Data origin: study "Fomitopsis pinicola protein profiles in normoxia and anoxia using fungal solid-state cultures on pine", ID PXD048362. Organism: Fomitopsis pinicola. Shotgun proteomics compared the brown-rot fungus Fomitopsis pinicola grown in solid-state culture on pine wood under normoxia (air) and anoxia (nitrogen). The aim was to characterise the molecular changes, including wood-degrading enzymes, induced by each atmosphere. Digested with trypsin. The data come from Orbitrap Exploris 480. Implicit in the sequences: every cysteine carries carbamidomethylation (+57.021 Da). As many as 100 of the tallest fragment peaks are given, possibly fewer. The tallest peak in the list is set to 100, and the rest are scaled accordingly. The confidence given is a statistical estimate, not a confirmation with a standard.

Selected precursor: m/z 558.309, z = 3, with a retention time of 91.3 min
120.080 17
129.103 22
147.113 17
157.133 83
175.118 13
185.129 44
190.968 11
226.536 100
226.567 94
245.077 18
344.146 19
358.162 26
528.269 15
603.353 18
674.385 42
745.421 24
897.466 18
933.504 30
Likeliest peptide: AIVDELVSTAAQSLQK, very likely
Modifications: none | Calculated mass: 1671.9043 Da | Matched intensity: 58% | Bond coverage: 7 of 15 | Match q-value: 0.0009 | Protein: Uncharacterized protein (FOMPIDRAFT_1021091, S8ESN2) | Location: 327-342 | Order taken from the database: A1-I2, V3-E5, L6-V7, S8-T9, Q12-Q15
Identified fragments: 157.133 a2+, 185.129 b2+, 674.385 y6+, 933.504 y9+, 358.162 int(DEL), 745.421 y7+, 129.103 y1-H2O+, 344.146 int(VDE), 603.353 y5+, 245.077 int(DE), 147.113 y1+, 528.269 b5+